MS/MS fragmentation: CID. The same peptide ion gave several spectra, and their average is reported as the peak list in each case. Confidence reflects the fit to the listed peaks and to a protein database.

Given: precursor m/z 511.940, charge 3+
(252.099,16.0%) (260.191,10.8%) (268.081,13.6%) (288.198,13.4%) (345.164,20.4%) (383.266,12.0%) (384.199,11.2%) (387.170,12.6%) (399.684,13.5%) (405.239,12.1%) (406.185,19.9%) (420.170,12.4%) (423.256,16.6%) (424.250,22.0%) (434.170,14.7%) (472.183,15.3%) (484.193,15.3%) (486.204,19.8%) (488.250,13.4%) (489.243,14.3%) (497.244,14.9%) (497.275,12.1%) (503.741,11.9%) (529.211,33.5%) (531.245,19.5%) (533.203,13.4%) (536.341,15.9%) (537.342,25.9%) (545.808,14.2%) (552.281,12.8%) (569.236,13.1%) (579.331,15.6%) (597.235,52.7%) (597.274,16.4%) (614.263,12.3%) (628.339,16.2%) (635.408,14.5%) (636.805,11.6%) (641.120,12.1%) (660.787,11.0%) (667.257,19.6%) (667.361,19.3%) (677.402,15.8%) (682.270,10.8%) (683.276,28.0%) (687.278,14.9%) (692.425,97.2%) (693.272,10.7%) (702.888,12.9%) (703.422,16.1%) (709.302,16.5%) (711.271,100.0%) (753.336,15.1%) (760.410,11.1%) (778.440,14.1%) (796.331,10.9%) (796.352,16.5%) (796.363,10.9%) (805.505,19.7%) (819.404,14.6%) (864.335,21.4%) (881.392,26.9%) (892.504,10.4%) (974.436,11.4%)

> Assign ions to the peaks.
{"260.191": "y2 +LK", "423.256": "y3 +Y", "536.341": "y4 +L", "635.408": "y5 +V", "692.425": "y6 +G", "805.505": "y7 +L", "667.361": "y12(2+)", "702.888": "y13(2+) +A", "434.170": "b5-18", "597.235": "b6-18", "711.271": "b7-18", "881.392": "b9-18", "383.266": "LGVL internal", "472.183": "GHYN internal"}

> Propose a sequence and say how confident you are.
EAGGHYNLGVLYLK 99%

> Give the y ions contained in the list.
y2, y3, y4, y5, y6, y7, y12 and y13.